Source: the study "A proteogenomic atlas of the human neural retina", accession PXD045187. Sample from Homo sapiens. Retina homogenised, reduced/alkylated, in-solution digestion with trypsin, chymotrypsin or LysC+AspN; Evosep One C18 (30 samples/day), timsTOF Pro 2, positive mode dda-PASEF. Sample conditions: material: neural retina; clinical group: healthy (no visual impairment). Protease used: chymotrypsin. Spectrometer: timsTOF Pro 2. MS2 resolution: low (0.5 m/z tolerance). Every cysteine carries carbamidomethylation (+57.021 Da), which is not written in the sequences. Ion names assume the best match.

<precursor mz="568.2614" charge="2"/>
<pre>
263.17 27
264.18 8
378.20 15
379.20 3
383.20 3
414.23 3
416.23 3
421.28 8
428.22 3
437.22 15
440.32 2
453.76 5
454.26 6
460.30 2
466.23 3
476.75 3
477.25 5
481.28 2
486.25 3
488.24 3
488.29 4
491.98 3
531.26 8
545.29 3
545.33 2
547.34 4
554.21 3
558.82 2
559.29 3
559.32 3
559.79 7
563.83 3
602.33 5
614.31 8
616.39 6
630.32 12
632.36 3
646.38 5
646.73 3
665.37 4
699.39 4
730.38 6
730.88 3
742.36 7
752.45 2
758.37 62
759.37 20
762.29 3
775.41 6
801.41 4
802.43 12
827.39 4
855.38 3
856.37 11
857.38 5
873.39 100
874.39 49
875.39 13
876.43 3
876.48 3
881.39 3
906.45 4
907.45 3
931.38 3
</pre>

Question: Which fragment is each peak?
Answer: 263.17 -> y2+; 378.20 -> y3+; 379.20 -> y3+ M+1; 416.23 -> b3+; 437.22 -> b7++; 488.29 -> y4-H2O+; 531.26 -> b4+; 602.33 -> a5+; 630.32 -> b5+; 730.38 -> a6+; 758.37 -> b6+; 759.37 -> b6+ M+1; 855.38 -> b7-H2O+; 856.37 -> b7-NH3+; 857.38 -> b7-NH3+ M+1; 873.39 -> b7+; 874.39 -> b7+ M+1

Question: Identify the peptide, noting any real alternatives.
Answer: MQRDVQDPF [0.99]

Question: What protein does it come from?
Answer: Transcription elongation factor A protein-like 3 (TCEAL3, Q969E4), residues 165 to 173 (shared; other genes: 2).

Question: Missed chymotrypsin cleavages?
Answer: None.